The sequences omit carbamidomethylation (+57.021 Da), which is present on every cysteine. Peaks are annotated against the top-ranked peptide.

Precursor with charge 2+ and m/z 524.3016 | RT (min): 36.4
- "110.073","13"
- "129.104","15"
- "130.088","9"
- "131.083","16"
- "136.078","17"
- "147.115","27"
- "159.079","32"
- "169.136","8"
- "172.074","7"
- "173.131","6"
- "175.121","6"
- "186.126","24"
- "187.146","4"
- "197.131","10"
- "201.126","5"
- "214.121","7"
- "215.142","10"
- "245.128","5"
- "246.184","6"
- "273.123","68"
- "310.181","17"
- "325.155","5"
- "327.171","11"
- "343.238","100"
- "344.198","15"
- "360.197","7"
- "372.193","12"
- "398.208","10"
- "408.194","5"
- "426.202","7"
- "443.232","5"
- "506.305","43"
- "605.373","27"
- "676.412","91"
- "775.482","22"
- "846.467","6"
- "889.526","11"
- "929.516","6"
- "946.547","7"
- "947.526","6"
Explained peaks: y1-H2O = 129.104; y1-NH3 = 130.088; a2 = 131.083; Imm-Y = 136.078; y1 = 147.115; b2 = 159.079; int PV-CO = 169.136; int GN = 172.074; int NV-CO = 186.126; int PV = 197.131; int NV = 214.121; a3 = 245.128; y2 = 246.184; b3 = 273.123; y3 = 343.238; a4 = 344.198; int VYP = 360.197; b4 = 372.193; b5-NH3 = 426.202; b5 = 443.232; y4 = 506.305; y5 = 605.373; y6 = 676.412; y7 = 775.482; y8 = 889.526; y9-NH3 = 929.516; y9 = 946.547
Leading candidate: TGNVAVYPVK (confident)
Modifications: none | Molecular formula: C48H78N12O14 | Matched intensity: 86% | Bond coverage: 9 of 9 | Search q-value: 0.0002 | From protein: Serine hydrolase domain-containing protein (RAK27_01335, A0AAW9K1T9) | Location: 36-45 | Measured neutral mass: 1046.589 Da | Residues whose order the peaks leave open: none

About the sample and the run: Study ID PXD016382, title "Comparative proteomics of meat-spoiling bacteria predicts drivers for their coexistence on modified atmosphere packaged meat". Experimental condition: material: bacterial cells; medium: meat simulation medium; time: exponential growth phase. Enzyme used for proteolysis: trypsin. The spectra come from Q Exactive HF-X, and fragmentation was by HCD.